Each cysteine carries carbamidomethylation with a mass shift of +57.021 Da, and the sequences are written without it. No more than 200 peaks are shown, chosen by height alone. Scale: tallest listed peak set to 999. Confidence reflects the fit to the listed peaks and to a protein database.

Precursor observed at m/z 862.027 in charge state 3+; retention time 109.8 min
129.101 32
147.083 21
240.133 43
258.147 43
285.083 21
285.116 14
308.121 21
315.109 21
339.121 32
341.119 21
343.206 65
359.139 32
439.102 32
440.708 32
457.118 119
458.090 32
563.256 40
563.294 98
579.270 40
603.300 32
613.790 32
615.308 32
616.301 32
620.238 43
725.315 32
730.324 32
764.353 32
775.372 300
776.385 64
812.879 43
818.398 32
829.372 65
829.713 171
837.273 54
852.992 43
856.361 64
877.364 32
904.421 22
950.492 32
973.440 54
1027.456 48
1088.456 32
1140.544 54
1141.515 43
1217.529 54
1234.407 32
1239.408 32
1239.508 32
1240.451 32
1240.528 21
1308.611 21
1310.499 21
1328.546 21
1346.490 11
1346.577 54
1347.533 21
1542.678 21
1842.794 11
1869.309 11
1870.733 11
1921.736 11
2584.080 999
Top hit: KEEIDQHM(ox)IEEDS(ph)EPDGYPAR
Estimated probability: 0.99
Theoretical neutral mass: 2583.0472 Da; Precursor neutral mass: 2583.059 Da; Residues whose order the peaks leave open: K1-E2, E3-D5, Q6-H7, E10-S13, P15-D16, G17-Y18, P19-R21
Annotation:
2584.08,precursor
775.37,y7
829.71,precursor-H3PO4 3+ M+1
563.29,y5
343.21,y3
829.37,precursor-H3PO4 3+
856.36,precursor-NH3 3+
1217.53,y11-H3PO4
1346.58,y12-H3PO4
973.44,y9-H3PO4
1140.54,b9
1027.46,b8
240.13,b2-H2O
258.15,b2
1088.46,y10-H3PO4
440.71,b7 2+
615.31,b5
730.32,y13-H3PO4 2+
904.42,y8

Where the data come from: The sample: organism: Physcomitrella patens. Protein cleavage by trypsin. Mass spectrometer used: TripleTOF 5600.